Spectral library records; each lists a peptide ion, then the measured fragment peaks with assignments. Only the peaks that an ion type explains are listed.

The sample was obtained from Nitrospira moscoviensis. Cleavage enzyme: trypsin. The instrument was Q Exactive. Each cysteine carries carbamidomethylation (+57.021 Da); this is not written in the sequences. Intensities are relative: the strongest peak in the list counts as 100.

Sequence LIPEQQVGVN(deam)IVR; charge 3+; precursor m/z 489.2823
129.102	34	internal-VG-28
157.096	10	internal-VG
158.092	14	y1-17
175.118	52	y1
199.107	23	internal-PE-28
199.179	100	a2
227.101	29	internal-PE
227.174	24	b2
257.123	9	internal-QQ
257.159	12	y2-17
274.186	15	y2
355.159	34	internal-PEQ
387.268	68	y3
483.217	34	internal-PEQQ
502.295	77	y4
601.362	12	y5
658.384	63	y6
757.444	17	y7
868.485	6	y8-17
Posterior probability: 99%

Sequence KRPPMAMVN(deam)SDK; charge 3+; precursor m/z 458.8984
104.053	65	imm M
112.087	18	imm R-17
129.102	87	y1-18
130.086	40	y1-17
147.112	62	y1
175.090	15	y3(2+)
231.645	22	b4-17(2+)
240.157	11	b4(2+)
262.139	53	y2
297.162	15	b5-17(2+)
318.091	11	internal-N(deam)SD
332.682	18	b6-17(2+)
341.196	16	b6(2+)
349.170	63	y3
365.228	12	b3-17
398.201	13	b7-17(2+)
464.197	100	y4
563.266	49	y5
593.322	18	b5-17
610.339	11	b5
664.353	23	b6-17
681.383	23	b6
694.299	16	y6
765.338	17	y7
Posterior probability: 99%

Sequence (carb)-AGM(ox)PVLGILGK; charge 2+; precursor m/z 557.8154
84.081	23	imm K-17
86.097	100	imm L/I
87.055	5	a1
104.053	8	imm M
115.050	7	b1
129.102	29	y1-18
130.086	5	y1-17
147.112	13	y1
172.071	22	b2
187.107	5	y2-17
204.133	13	y2
317.217	10	y3
319.105	6	b3
367.231	11	internal-PVLG
480.314	6	internal-PVLGI
487.318	4	y5
600.403	8	y6
796.522	15	y8
Posterior probability: 85%

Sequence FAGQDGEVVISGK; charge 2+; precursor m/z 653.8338
101.071	16	imm Q
120.080	100	imm F
129.065	8	internal-AG
129.102	18	y1-18
130.086	19	y1-17
147.112	14	y1
173.128	18	internal-IS-28
186.086	12	internal-GQ
186.123	5	y2-18
191.117	63	a2
201.123	19	internal-IS
204.133	14	y2
219.112	37	b2
276.132	8	b3
284.086	6	internal-DGE-18
286.139	6	internal-GEV
291.165	43	y3
301.113	8	internal-GQD
302.097	6	internal-DGE
385.207	9	internal-GEVV
401.163	12	internal-DGEV
404.248	27	y4
503.318	14	y5
602.388	10	y6
788.444	14	y8
903.476	21	y9
1088.549	9	y11
Posterior probability: 99%